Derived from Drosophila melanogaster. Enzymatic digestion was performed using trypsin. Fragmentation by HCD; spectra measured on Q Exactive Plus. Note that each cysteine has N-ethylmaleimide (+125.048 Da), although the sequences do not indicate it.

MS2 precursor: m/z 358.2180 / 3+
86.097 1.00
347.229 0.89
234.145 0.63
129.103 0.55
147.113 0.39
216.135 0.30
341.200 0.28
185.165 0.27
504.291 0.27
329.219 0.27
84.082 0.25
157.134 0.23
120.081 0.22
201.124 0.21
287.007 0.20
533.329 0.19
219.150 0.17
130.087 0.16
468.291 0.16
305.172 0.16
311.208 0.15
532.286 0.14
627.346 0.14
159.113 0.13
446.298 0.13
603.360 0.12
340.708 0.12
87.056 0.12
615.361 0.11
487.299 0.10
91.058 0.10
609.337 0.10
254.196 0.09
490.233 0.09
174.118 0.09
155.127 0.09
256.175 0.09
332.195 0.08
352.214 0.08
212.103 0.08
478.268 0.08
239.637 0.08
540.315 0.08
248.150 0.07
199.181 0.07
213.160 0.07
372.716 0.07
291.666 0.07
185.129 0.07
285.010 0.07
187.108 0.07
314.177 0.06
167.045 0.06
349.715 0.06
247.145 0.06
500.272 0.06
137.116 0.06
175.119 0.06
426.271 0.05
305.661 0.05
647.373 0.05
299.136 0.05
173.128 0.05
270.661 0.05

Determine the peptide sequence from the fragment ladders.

The precursor is at m/z 358.2180, its charge is 3+, and its neutral mass is 1071.632 Da.

y series, reading in from the C-terminus, initial value water plus a proton (19.018):
y1 147.113: +128.095 = K
y2 234.145: +87.032 = S
y3 347.229: +113.084 = L/I
y4 446.298: +99.069 = V
y5 533.329: +87.031 = S
y6 647.373: +114.044 = N
End of the y ladder to MH+: 425.27 = residues not identified by this step

Reading the b ions from the N-terminus, with a proton (1.007) as the start:
b2 216.135: +215.128 = maybe K + S; order not shown
b3 329.219: +113.084 = L/I
b4 426.271: +97.052 = P
b5 540.315: +114.044 = N
b6 627.346: +87.031 = S

Combined: [215.128]LPNSVLSK. These steps give only the mass of each gap. Any L could be I.

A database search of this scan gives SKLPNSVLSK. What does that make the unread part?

215.128: SK, 215.127 by calculation
The peptide's calculated mass is 1071.629 Da.

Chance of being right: 99%
Explained peaks: imm. L/I at 86.10, y3 at 347.23, y2 at 234.15, y1-H2O at 129.10, y1 at 147.11, b2 at 216.14, internal VL-CO at 185.17, b3 at 329.22, imm. K-NH3 at 84.08, internal LS at 201.12, y5 at 533.33, y1-NH3 at 130.09, b6-H2O++ at 305.17, b3-H2O at 311.21, b6 at 627.35, internal SV-CO at 159.11, y4 at 446.30, imm. N at 87.06, b6-H2O at 609.34, y3++ at 174.12, precursor-H2O+++ at 352.21, internal PN at 212.10, b5 at 540.32, internal VL at 213.16, y7++ at 372.72, internal SV at 187.11, b6++ at 314.18, b4 at 426.27, b6-NH3++ at 305.66, y6 at 647.37, internal PNS at 299.14, internal LS-CO at 173.13, b5++ at 270.66